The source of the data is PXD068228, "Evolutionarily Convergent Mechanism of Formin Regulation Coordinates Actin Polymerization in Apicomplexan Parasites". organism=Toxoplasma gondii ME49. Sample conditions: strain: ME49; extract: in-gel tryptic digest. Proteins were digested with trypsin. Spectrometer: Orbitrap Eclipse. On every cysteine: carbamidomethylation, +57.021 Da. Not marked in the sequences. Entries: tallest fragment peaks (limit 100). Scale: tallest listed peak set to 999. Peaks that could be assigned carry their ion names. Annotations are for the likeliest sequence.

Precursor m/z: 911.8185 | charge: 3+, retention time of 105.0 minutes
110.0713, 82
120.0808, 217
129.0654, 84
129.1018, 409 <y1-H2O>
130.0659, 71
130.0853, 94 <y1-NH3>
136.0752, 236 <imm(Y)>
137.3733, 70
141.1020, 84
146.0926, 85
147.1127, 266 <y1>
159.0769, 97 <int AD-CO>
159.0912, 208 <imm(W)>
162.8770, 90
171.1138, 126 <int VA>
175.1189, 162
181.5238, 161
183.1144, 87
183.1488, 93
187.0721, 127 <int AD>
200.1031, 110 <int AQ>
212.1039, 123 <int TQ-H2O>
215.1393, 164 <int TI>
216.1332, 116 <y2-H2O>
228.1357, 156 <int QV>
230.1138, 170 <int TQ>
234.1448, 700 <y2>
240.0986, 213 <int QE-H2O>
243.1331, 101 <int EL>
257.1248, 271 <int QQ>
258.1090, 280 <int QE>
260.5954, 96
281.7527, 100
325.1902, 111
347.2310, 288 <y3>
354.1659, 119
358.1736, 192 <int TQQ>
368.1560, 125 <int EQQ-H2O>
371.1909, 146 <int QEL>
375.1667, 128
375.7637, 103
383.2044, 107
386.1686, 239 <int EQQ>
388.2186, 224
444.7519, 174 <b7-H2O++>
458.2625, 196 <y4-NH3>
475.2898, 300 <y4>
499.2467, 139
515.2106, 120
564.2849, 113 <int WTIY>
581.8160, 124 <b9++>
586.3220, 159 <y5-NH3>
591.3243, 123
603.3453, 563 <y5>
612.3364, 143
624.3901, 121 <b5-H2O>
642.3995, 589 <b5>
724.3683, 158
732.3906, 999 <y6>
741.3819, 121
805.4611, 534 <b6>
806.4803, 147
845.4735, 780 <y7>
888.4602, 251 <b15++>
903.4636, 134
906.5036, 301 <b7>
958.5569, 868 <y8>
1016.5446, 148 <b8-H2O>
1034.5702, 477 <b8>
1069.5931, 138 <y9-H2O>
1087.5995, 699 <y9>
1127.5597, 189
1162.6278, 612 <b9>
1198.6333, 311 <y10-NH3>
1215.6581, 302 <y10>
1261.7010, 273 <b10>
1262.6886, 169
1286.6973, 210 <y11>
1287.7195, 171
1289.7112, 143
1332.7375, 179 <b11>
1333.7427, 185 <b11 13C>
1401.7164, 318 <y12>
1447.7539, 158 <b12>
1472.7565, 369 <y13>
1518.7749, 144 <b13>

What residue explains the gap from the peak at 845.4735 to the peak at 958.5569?
Observed 113.0834, residue mass 113.0841, matched to leucine or isoleucine (L/I).

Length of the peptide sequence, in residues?
23 amino acid residues.

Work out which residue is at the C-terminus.
Lysine (K).

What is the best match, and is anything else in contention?
KLWTIYTQQVADAQELLEQQISK (99%)

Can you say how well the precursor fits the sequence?
The calculated value is m/z 911.8201, and the resulting error is -1.8 ppm.

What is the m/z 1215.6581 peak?
m/z 1215.6581, ion y10, the last 10 residues (QELLEQQISK), charge 1+.

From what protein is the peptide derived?
TFIIS N-terminal domain-containing protein (TGME49_269710, S8EY76), residues 487 to 509.